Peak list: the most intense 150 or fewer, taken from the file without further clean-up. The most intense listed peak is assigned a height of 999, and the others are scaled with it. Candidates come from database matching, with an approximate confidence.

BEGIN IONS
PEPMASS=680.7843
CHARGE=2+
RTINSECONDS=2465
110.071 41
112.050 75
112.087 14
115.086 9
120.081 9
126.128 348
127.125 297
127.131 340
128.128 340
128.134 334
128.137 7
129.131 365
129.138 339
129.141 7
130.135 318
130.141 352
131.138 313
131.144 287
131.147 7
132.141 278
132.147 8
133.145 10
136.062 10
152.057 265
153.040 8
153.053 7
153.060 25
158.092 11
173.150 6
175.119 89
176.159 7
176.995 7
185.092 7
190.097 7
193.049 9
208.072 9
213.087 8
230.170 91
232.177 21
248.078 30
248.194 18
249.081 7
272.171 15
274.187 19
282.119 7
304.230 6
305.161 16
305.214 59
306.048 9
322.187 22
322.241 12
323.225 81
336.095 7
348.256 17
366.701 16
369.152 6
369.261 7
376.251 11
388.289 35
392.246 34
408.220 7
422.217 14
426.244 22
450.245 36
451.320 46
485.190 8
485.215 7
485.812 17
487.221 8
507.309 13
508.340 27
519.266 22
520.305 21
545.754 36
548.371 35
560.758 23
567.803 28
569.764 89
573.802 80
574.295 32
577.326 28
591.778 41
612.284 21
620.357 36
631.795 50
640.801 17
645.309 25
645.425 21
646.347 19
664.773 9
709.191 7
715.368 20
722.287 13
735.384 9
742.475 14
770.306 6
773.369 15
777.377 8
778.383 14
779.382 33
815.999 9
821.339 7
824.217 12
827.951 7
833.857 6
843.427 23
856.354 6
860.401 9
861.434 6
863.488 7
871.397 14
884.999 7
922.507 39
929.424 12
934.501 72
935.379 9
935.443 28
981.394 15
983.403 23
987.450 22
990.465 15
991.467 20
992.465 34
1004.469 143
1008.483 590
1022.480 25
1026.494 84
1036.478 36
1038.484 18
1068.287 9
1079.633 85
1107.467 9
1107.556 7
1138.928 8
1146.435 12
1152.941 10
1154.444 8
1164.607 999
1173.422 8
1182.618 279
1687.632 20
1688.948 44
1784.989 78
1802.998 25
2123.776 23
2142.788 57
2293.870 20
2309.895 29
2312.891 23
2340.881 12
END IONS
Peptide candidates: {"[+304.2071]-SQGS[+79.9663]S[+79.9663]QFR": "90%"}
Calculated mass: 1359.5546 Da
Intensity explained: 48%
Bond coverage: 6 of 7
Protein's organism: Mus musculus
Matched peaks: 112.087 = imm(R-NH3), 120.081 = imm(F), 126.128 = tag reporter, 127.125 = tag reporter, 127.131 = tag reporter, 128.128 = tag reporter, 128.134 = tag reporter, 128.137 = tag reporter, 129.131 = tag reporter, 129.138 = tag reporter, 129.141 = tag reporter, 130.135 = tag reporter, 130.141 = tag reporter, 131.138 = tag reporter, 131.144 = tag reporter, 131.147 = tag reporter, 132.141 = tag reporter, 132.147 = tag reporter, 133.145 = tag reporter, 158.092 = y1-NH3, 175.119 = y1, 305.161 = y2-NH3, 305.214 = cleaved tag, 322.187 = y2, 392.246 = b1, 450.245 = y3, 519.266 = y4-H3PO4, 520.305 = b2, 577.326 = b3, 631.795 = parent-H3PO4^2, 646.347 = b4-H3PO4

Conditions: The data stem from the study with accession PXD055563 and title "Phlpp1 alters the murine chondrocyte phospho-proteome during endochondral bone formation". The sample material stems from Mus musculus. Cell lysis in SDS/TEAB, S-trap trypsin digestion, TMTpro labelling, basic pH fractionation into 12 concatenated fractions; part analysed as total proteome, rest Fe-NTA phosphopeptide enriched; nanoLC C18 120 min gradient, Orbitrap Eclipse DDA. The sample was digested using trypsin.